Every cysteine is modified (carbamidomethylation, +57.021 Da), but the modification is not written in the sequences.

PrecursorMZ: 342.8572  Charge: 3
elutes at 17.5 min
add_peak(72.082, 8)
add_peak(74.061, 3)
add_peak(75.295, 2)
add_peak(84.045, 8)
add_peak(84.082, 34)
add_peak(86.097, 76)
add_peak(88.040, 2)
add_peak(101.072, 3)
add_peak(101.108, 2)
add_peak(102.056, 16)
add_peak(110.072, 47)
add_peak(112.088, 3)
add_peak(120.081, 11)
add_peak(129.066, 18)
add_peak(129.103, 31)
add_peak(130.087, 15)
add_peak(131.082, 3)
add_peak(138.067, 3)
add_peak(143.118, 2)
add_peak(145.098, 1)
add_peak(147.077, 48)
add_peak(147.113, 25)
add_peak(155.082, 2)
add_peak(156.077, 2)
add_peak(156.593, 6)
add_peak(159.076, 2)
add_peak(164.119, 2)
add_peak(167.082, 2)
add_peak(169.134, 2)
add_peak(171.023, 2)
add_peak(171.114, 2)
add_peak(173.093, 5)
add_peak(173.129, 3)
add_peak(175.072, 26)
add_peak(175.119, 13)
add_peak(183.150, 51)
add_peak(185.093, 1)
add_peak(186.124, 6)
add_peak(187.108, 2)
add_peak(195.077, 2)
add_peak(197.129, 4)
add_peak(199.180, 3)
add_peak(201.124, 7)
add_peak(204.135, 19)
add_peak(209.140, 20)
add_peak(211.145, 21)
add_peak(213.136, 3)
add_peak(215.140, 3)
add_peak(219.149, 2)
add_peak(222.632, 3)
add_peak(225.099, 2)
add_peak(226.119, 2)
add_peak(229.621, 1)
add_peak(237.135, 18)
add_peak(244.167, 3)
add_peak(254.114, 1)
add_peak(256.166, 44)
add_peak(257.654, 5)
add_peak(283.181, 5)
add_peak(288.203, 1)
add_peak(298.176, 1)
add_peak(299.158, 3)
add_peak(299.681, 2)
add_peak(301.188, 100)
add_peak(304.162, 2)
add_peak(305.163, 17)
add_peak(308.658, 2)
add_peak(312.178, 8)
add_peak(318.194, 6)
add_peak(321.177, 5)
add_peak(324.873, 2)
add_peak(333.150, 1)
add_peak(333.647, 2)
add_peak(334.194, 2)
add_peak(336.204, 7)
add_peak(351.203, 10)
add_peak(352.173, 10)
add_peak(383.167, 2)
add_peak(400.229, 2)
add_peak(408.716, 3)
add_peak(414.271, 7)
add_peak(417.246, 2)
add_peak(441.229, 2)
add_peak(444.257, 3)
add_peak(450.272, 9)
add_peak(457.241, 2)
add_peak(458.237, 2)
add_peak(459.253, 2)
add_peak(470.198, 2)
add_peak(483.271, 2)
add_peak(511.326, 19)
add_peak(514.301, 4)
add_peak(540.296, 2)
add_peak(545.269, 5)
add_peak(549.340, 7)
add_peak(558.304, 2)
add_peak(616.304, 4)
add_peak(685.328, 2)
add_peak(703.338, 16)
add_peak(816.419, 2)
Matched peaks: y1++ (74.061); immonium K-NH3 (84.082); immonium L/I (86.097); immonium K (101.108); immonium H (110.072); y1-H2O (129.103); y1-NH3 (130.087); y1 (147.113); a2 (183.150); b2 (211.145); y4++ (229.621); internal PIS (298.176); y9+++ (305.163); y6++ (308.658); y3 (321.177); y7++ (352.173); internal SASH (383.167); y8++ (408.716); y9++ (457.241); y4 (458.237); y5 (545.269); y6 (616.304); y7-H2O (685.328); y7 (703.338); y8 (816.419)
Possible peptides:
#1 LPISASHSSK: 99%
Mods: none | Formula: C44H75N13O15 | Calculated monoisotopic mass: 1025.5506 Da | Explained intensity: 40% | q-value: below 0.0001 | Source protein: Nuclear pore complex protein Nup98-Nup96 (NUP98, P52948) | Position in protein: 1031-1040 | Observed mass: 1025.550 Da | Residues whose order the peaks leave open: none

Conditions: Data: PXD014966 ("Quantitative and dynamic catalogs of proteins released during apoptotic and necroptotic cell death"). Sample organism: Homo sapiens. Recorded for this sample: time: 1 h; method: label-free. Protease: trypsin. Ion dissociation was performed by HCD.